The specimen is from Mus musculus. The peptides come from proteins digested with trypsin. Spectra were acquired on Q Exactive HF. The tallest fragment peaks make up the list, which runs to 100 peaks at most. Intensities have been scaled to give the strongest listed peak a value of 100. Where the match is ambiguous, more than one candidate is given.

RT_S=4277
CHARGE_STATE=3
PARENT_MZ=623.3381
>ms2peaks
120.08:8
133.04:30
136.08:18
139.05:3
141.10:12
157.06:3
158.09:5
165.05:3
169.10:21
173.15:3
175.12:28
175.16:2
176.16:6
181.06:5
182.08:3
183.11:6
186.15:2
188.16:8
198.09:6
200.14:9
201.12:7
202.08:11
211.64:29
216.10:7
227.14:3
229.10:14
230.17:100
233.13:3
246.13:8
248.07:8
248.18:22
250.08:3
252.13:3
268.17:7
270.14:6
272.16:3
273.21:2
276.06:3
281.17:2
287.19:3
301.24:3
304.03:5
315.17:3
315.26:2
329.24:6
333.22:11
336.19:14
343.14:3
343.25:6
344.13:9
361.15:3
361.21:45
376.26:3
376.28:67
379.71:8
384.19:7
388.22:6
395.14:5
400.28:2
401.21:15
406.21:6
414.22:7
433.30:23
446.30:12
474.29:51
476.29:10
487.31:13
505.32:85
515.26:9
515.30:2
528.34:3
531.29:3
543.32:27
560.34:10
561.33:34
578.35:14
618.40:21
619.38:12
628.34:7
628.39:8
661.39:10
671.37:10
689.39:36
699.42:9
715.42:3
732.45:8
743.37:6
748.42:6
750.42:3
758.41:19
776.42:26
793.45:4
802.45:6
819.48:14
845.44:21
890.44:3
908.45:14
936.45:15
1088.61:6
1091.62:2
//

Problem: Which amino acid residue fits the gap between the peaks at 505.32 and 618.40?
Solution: The peaks are 113.08 apart, matching leucine or isoleucine (L/I) with residue mass 113.08.

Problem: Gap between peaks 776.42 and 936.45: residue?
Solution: Observed 160.03, residue mass 160.03, matched to cysteine (C) with carbamidomethylation.

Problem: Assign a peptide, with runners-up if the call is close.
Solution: {"[TMT6plex]-MISQSC[Carbamidomethyl]LSNIEK[TMT6plex]": 0.99}

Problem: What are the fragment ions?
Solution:
376.28  y1
505.32  y2
618.40  y3
732.45  y4
819.48  y5
361.21  b1
474.29  b2
561.33  b3
689.39  b4
776.42  b5
936.45  b6
487.31  y2-H2O
715.42  y4-NH3
802.45  y5-NH3
543.32  b3-H2O
671.37  b4-H2O
758.41  b5-H2O
333.22  a1
446.30  a2
661.39  a4
748.42  a5
908.45  a6
183.11  int. IS-H2O
198.09  int. SQ-H2O
201.12  int. IS
202.08  int. SN
216.10  int. SQ
248.07  int. SC[Carbamidomethyl]
315.17  int. LSN
343.14  int. SC[Carbamidomethyl]L-H2O
361.15  int. SC[Carbamidomethyl]L
133.04  Imm-C(cam)
230.17  cleaved tag

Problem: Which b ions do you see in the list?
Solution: b1, b2, b3, b4, b5 and b6.

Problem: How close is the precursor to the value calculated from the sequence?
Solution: The mass error is -1.3 ppm, as the calculated m/z is 623.3389.